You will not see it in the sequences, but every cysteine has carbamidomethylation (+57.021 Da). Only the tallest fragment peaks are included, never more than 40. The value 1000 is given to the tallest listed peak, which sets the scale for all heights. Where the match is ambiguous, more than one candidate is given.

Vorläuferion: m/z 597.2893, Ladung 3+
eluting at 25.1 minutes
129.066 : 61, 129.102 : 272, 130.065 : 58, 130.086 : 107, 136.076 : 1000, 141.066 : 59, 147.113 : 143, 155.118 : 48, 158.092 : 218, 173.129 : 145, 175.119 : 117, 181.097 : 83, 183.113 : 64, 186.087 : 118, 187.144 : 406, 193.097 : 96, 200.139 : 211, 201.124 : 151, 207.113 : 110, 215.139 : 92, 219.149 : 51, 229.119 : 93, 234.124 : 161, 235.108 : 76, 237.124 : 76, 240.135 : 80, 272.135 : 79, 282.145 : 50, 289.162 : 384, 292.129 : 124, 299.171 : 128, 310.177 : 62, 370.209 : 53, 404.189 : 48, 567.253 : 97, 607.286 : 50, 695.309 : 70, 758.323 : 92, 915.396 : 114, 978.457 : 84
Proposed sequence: NALATYQLGYQYDNR, probability 99%
Precursor mass error: +1.7 ppm | Explained intensity: 47% | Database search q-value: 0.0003
Fragment assignments:
136.076 immonium Y
158.092 a2
175.119 y1
186.087 b2
272.135 y2-17
282.145 b3-17
289.162 y2
292.129 int YQ
299.171 b3
370.209 b4
404.189 y3
567.253 y4
695.309 y5
915.396 y7

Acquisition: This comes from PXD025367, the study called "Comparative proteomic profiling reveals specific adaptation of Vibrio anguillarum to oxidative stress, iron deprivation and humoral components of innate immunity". The material is from Vibrio anguillarum. The study examines how the fish pathogen Vibrio anguillarum adapts its proteome to conditions mimicking vibriosis: growth phase, oxidative stress, iron limitation and exposure to salmon serum (complement). Cell pellets and secretomes were profiled by label-free proteomics. The digest was prepared with trypsin. These are HCD spectra acquired on Q Exactive.